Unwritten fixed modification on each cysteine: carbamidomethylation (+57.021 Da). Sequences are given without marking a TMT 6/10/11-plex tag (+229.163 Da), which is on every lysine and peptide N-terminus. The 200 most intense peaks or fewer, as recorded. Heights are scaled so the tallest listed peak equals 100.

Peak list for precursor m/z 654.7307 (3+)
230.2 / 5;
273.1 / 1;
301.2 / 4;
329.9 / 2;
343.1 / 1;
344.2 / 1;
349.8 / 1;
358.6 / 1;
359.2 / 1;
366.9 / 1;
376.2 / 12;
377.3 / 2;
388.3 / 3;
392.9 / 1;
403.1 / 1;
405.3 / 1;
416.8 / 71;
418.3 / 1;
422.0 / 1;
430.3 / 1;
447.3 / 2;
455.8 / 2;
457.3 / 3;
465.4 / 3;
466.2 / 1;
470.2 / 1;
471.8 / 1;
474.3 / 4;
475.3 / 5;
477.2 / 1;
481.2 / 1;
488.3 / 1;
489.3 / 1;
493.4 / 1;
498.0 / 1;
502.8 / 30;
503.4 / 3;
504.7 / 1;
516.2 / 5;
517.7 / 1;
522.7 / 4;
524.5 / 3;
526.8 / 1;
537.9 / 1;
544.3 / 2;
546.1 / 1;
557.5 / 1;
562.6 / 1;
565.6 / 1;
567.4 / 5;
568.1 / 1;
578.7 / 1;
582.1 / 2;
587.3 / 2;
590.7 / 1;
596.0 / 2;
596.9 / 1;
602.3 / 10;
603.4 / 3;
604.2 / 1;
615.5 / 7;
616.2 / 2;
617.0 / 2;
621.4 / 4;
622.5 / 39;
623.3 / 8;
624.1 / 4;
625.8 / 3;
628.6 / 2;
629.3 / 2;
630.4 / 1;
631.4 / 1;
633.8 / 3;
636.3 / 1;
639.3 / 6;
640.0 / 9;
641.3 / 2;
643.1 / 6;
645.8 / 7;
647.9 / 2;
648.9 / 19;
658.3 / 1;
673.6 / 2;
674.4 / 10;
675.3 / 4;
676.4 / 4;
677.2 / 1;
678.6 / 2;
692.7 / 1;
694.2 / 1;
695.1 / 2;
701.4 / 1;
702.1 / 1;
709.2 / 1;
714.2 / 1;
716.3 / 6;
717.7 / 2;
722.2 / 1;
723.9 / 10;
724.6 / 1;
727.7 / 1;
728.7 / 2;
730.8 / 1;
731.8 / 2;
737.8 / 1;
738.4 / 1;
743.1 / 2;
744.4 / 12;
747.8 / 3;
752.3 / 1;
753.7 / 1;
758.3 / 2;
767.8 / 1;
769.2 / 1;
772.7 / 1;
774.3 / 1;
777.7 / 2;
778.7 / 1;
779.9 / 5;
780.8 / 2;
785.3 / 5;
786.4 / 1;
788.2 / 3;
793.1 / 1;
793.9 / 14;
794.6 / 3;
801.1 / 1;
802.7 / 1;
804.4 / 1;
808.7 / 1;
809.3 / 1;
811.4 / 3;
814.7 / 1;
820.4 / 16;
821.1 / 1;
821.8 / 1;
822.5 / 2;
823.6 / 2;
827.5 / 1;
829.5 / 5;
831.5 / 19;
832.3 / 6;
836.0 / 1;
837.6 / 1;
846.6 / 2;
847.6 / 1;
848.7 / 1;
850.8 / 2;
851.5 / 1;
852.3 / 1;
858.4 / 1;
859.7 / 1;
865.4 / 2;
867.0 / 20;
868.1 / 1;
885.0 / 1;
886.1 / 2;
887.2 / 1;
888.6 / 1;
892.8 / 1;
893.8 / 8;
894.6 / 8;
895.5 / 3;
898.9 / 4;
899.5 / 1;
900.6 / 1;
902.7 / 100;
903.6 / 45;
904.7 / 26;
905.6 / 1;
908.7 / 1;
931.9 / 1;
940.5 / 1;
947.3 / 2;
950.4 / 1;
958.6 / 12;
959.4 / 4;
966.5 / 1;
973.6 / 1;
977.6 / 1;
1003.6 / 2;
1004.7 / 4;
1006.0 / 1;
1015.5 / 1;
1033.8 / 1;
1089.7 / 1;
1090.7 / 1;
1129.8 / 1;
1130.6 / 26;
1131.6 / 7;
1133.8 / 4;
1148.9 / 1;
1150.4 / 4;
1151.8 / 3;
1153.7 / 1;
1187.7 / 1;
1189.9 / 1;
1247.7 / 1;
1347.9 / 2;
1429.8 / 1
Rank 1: ASQVTLEGDKVK, 0.99
Theoretical neutral mass: 1961.1766 Da | Share of listed intensity explained: 35% | Taxon: Rattus norvegicus | Measured neutral mass: 1961.170 Da | Residues whose order the peaks leave open: G8-D9
Assignments: y1 +K at 376.2, y2 +V at 475.3, y3(2+) +K at 416.8, y5 +GD at 1004.7, y5(2+) at 502.8, y6 +E at 1133.8, y6(2+) at 567.4, y8(2+) +TL at 674.4, y9(2+) +V at 723.9, y10(2+) +Q at 788.2, y11(2+) +S at 831.5, b1 +A at 301.2, b2 +S at 388.3, b3 +Q at 516.2, b4 +V at 615.5, b5 +T at 716.3, b6 +L at 829.5, b7 +E at 958.6, b9 +GD at 1130.6, b10(2+) +K at 744.4, b11(2+) +V at 793.9, y2-H2O at 457.3, precursor-H2O(3+) at 648.9, y1 13C at 377.3, b7 13C at 959.4, b9 13C at 1131.6

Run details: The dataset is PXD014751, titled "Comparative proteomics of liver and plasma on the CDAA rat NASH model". Organism(s): Rattus norvegicus. Sample conditions: strain: Han Wistar (RjHan:WI); time: 12 weeks on diet; diet: CDAA and CSAA animals mixed in one TMT plex. Cleaved with trypsin. Mass spectrometer Orbitrap Fusion Lumos, fragmentation CID. Fragments were measured at unit resolution, so match them within 0.5 m/z.